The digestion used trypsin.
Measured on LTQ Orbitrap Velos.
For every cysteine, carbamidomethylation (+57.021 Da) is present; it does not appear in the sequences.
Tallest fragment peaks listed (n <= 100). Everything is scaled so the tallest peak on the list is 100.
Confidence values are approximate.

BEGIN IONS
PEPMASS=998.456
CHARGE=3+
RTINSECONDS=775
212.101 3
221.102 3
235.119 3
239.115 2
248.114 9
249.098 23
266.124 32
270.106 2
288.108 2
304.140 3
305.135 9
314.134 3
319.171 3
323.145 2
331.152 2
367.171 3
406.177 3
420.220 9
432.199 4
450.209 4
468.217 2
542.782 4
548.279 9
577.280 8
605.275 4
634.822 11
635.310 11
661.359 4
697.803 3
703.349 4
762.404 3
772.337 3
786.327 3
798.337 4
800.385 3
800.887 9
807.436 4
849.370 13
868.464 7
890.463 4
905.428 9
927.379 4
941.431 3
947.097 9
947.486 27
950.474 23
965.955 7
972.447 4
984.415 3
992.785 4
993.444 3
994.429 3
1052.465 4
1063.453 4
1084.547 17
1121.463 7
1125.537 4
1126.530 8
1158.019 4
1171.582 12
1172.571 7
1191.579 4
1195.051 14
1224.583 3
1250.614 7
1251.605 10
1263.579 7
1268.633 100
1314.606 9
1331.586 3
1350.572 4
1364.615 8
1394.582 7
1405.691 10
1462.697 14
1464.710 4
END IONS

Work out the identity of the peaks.
319.171 = y3, 420.220 = y4, 548.279 = y5, 661.359 = y6, 762.404 = y7, 890.463 = y8, 947.486 = y9, 1084.547 = y10, 542.782 = y10++, 1171.582 = y11, 1268.633 = y12, 634.822 = y12++, 1405.691 = y13, 703.349 = y13++, 1462.697 = y14, 800.385 = y15++, 965.955 = y18++, 1195.051 = y23++, 1263.579 = y24++, 1364.615 = y26++, 266.124 = b2, 367.171 = b3, 468.217 = b4, 605.275 = b5, 1063.453 = b10, 1394.582 = b13, 697.803 = b13++, 1052.465 = b20++, 577.280 = y11-H2O++, 1250.614 = y12-H2O, 1251.605 = y12-NH3, 248.114 = b2-H2O, 249.098 = b2-NH3, 450.209 = b4-H2O, 323.145 = b6-NH3++, 772.337 = b7-H2O, 786.327 = b15-NH3++, 1158.019 = b22-H2O++, 992.785 = prec-NH3+++, 221.102 = internal TH-H2O, 235.119 = internal HP, 239.115 = internal TH

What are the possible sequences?
HQTTHGQTGDTTEHGHPSHGQTIQTGSR
Estimated probability: 99%

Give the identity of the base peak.
m/z 1268.633 is identified as y12, representing the last 12 residues (PSHGQTIQTGSR), charge 1+.